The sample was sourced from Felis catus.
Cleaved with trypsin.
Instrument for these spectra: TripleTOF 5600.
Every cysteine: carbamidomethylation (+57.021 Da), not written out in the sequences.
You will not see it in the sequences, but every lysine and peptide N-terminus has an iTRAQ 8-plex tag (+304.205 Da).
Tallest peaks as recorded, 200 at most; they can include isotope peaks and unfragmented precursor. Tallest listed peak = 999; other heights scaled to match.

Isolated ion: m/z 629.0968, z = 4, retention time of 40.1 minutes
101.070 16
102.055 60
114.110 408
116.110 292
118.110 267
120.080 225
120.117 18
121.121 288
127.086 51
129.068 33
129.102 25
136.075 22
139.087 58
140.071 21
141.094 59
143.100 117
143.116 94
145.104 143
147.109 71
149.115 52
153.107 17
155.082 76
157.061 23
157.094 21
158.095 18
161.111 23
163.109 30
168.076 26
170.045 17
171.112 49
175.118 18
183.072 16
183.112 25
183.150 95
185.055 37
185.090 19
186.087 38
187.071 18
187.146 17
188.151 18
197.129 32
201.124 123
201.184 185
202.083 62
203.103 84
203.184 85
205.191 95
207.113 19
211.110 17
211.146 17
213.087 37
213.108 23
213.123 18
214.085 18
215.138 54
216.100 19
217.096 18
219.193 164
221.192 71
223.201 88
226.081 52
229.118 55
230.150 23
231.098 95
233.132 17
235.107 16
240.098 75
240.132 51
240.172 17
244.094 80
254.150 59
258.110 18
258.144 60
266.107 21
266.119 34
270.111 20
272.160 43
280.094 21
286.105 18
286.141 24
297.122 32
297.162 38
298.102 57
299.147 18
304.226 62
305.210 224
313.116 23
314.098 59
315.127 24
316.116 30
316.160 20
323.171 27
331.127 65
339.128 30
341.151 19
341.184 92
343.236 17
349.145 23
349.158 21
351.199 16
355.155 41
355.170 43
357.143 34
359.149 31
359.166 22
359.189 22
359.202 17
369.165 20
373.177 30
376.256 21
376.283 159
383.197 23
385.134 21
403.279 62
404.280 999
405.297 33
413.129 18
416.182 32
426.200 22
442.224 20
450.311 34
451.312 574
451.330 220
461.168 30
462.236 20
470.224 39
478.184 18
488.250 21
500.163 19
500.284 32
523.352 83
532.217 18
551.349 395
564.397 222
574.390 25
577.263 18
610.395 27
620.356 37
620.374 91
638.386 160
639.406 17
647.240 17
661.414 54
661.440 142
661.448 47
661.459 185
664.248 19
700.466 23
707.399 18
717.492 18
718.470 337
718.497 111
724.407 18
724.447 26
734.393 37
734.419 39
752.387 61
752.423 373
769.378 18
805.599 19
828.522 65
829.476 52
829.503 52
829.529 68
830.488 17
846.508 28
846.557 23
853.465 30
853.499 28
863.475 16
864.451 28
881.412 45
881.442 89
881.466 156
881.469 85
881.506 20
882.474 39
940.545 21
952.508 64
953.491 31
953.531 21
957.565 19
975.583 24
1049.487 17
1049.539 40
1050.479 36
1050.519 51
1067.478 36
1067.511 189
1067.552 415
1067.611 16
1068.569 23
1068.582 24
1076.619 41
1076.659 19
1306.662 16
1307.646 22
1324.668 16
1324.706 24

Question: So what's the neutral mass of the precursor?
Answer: 2512.358 Da, found by subtracting 1.00728 from the m/z and multiplying the difference by 4.

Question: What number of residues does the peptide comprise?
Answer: Its length is 18 residues.

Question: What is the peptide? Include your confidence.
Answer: VFSNEADLSGITEQGPLK
Probability correct: 99%

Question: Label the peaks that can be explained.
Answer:
- y1, 451.312
- y2, 564.397
- y3, 661.459
- y4, 718.470
- y6, 975.583
- y7, 1076.619
- y14(2+), 881.469
- b1, 404.280
- b2, 551.349
- b3, 638.386
- b4, 752.423
- b5, 881.466
- b6, 952.508
- b7, 1067.511
- b10, 1324.668
- y4-18, 700.466
- y5-17, 829.503
- y6-18, 957.565
- b3-18, 620.374
- b4-18, 734.419
- b5-17, 864.451
- b7-18, 1049.539
- b7-17, 1050.519
- b10-18, 1306.662
- b10-17, 1307.646
- a1, 376.283
- a2, 523.352
- a3, 610.395
- a5, 853.465
- int(GP-28), 127.086
- int(GI-28), 143.116
- int(GP), 155.082
- int(GI), 171.112
- int(LS-18), 183.112
- int(QG), 186.087
- int(AD), 187.071
- int(IT-18), 197.129
- int(LS), 201.124
- int(SN), 202.083
- int(TE-28), 203.103
- int(FS-28), 207.113
- int(TE-18), 213.087
- int(IT), 215.138
- int(FS-18), 217.096
- int(DL), 229.118
- int(TE), 231.098
- int(FS), 235.107
- int(EQ-18), 240.098
- int(LSG-18), 240.132
- int(GIT-18), 254.150
- int(EQ), 258.110
- int(LSG), 258.144
- int(GIT), 272.160
- int(NEA), 315.127
- int(SGIT), 359.189
- immonium Q, 101.070
- immonium E, 102.055
- cleaved tag, 305.210
- tag reporter, 114.110
- tag reporter, 116.110
- tag reporter, 118.110
- tag reporter, 120.117
- tag reporter, 121.121
- b5 13C, 882.474

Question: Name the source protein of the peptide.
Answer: Serpin domain-containing protein (SERPINA4, A0ABI7Y024), residues 402 to 419.

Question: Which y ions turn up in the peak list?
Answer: y1, y2, y3, y4, y6, y7 and y14.